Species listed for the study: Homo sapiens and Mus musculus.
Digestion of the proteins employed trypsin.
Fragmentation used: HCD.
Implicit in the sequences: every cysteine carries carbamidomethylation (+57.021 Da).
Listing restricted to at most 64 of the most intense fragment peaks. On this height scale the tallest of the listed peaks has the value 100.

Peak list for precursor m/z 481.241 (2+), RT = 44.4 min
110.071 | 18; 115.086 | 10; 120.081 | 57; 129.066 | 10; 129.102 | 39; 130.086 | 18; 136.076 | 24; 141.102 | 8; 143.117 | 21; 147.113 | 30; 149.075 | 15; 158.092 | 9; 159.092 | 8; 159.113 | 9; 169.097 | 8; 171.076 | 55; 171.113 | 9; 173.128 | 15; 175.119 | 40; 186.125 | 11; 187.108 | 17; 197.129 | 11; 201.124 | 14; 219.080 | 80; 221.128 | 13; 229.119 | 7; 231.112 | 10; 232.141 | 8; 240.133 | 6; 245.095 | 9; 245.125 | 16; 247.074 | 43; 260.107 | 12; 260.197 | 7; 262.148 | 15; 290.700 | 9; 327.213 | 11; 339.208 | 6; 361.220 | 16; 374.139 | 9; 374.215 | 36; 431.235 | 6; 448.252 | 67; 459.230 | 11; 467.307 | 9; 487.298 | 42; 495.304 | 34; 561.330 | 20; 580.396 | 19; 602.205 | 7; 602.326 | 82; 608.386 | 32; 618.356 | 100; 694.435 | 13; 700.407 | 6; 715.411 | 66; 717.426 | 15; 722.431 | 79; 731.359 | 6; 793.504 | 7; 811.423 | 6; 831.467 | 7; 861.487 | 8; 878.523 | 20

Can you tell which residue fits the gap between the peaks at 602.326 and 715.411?
A residue mass of 113.084, that of leucine or isoleucine (L/I), matches the observed gap of 113.085.

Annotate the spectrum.
175.119: y1 +R, 374.215: y4 +GAA, 487.298: y5 +L, 602.326: y6 +D, 715.411: y7 +L, 247.074: b2 +DM, 158.092: y1-NH3, 219.080: a2

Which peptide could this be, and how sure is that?
DMLDLGAAR
Estimated probability: 99%

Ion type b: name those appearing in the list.
b2.

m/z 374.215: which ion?
It is y4 at m/z 374.215: the last 4 residues (GAAR), charge 1+.

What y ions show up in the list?
y1, y4, y5, y6 and y7.